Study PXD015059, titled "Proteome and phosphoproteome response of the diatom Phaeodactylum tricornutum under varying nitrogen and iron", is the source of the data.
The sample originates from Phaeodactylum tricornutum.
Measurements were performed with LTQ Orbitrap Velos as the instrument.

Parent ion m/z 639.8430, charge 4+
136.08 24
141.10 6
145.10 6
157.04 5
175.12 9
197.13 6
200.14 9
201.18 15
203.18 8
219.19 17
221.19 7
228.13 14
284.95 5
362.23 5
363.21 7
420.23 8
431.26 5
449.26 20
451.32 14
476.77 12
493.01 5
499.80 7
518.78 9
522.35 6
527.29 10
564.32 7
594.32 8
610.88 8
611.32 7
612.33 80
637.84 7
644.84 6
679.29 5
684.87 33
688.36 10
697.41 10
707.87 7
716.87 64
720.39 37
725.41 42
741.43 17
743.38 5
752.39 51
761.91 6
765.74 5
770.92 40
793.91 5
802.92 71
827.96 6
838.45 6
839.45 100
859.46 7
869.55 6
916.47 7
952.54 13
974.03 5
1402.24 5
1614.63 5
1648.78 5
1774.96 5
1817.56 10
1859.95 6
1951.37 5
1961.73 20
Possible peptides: {"[iTRAQ8plex]-GSYLNITAGTM[Oxidation]EEVYK[iTRAQ8plex]R": "99%"}
Molecular formula: C98[13C]14H182N28[15N]2O35S; Error: -3.4 ppm; Precursor neutral mass: 2555.343 Da
Fragment ions:
136.08 24 Y immonium
141.10 6 ?
145.10 6 ?
157.04 5 ?
175.12 9 y1+
197.13 6 ?
200.14 9 int LN-CO
201.18 15 ?
203.18 8 ?
219.19 17 ?
221.19 7 ?
228.13 14 int LN
284.95 5 ?
362.23 5 b1+
363.21 7 ?
420.23 8 ?
431.26 5 b2-H2O+
449.26 20 b2+
451.32 14 ?
476.77 12 ?
493.01 5 ?
499.80 7 y5++
518.78 9 ?
522.35 6 ?
527.29 10 ?
564.32 7 y6++
594.32 8 b3-H2O+
610.88 8 ?
611.32 7 y13+++
612.33 80 b3+
637.84 7 y7++
644.84 6 ?
679.29 5 ?
684.87 33 y9-CH4SO++
688.36 10 y8++
697.41 10 a4+
707.87 7 y9-H2O++
716.87 64 y9++
720.39 37 y10-CH4SO++
725.41 42 b4+
741.43 17 ?
743.38 5 y10-H2O++
752.39 51 y10++
761.91 6 ?
765.74 5 ?
770.92 40 y11-CH4SO++
793.91 5 y11-H2O++
802.92 71 y11++
827.96 6 ?
838.45 6 ?
839.45 100 b5+
859.46 7 y12++
869.55 6 y4+
916.47 7 y13++
952.54 13 b6+
974.03 5 ?
1402.24 5 ?
1614.63 5 ?
1648.78 5 ?
1774.96 5 ?
1817.56 10 ?
1859.95 6 ?
1951.37 5 ?
1961.73 20 ?